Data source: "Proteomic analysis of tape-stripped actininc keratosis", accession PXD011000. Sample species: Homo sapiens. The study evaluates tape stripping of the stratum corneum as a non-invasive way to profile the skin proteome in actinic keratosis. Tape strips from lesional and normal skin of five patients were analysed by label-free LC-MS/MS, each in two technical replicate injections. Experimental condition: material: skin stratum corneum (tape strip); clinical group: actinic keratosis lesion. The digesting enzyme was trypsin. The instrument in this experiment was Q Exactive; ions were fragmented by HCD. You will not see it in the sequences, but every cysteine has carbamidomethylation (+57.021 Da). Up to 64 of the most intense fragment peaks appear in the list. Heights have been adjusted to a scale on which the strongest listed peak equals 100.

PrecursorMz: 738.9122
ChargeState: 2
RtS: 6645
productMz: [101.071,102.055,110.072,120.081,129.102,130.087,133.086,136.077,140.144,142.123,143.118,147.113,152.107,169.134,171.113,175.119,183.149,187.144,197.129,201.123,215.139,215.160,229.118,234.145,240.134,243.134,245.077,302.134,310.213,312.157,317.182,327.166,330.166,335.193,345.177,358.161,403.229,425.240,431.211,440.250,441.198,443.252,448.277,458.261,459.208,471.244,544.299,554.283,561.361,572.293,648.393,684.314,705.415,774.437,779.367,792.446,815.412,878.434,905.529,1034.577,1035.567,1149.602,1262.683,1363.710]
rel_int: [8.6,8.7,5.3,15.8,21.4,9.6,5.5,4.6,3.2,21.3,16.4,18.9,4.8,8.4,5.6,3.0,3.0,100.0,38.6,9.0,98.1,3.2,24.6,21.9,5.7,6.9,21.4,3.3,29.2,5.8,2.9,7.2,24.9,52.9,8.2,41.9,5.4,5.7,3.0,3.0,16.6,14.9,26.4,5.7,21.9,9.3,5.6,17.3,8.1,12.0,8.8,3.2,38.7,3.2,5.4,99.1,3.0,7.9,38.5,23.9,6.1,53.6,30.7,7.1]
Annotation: a2 187.144, y8 792.446, b2 215.139, y11 1149.602, y3 335.193, int(IDE) 358.161, y7 705.415, b2-H2O 197.129, y9 905.529, y12 1262.683, b3-H2O 310.213, y4 448.277, int(TID) 330.166, int(ID) 229.118, y10 1034.577, int(TIDE) 459.208, y2 234.145, y1-H2O 129.102, int(DE) 245.077, y1 147.113, b5-H2O 554.283, b4 443.252, b5 572.293, y1-NH3 130.087, int(IDEI) 471.244, int(IS) 201.123, y6 648.393, immonium E 102.055, int(ISGS) 345.177, y5 561.361, int(EI) 243.134, int(TID-H2O) 312.157, b4-H2O 425.240, a5 544.299, y8-H2O 774.437, y3-H2O 317.182
Possible identities:
#1 ITIDEISGSIITSK [99%]
Modified residues: none
Elemental formula: C64H113N15O24
Calculated monoisotopic mass: 1475.8083 Da
Measured neutral mass: 1475.810 Da
Termini: one end was not made by the enzyme
Order not shown by the fragments: I1-T2